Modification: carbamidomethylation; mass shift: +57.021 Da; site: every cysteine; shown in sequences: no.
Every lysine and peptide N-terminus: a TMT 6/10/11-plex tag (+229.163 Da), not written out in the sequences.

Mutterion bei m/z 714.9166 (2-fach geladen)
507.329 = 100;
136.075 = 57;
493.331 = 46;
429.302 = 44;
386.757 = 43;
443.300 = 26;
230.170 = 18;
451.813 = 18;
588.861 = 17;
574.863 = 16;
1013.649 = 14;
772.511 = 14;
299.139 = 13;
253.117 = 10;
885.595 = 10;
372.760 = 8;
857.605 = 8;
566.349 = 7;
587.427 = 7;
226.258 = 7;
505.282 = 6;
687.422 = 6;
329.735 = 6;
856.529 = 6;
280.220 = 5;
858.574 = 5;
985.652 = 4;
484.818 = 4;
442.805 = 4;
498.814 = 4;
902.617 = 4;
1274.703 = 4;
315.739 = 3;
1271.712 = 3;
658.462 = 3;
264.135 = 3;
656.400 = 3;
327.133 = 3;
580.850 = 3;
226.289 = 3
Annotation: 253.117 [y2 +YA], 587.427 [b1 +K], 658.462 [b2 +A], 772.511 [b3 +N], 885.595 [b4 +L], 443.300 [b4²⁺], 1013.649 [b5 +Q], 507.329 [b5²⁺], 588.861 [b6²⁺ +Y], 498.814 [b5-NH3²⁺], 985.652 [a5], 299.139 [int YY-CO], 327.133 [int YY], 136.075 [imm. Y], 230.170 [whole tag]
Interpretation: KANLQYYA
Match confidence: almost certain
Could also be: none found
Modified residues: only the fixed ones
Theoretical neutral mass: 1427.8178 Da
Precursor mass error: +0.6 ppm
Explained intensity: 53%
Cleavages seen: 6 of 7
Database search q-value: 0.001
Protein match: 26S proteasome regulatory subunit 6A (PSMC3, P17980)
Protein positions: 432-439
Organism: Homo sapiens
Residues the ladder does not order: Y7-A8

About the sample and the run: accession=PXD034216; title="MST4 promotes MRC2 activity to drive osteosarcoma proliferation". organism=Homo sapiens. The sample: strain: SaOS-2; material: osteosarcoma cells; tmt mix: MST4 overexpression and empty vector control, three replicates each. Proteins were subjected to digestion with trypsin. Measured on Orbitrap Fusion (HCD).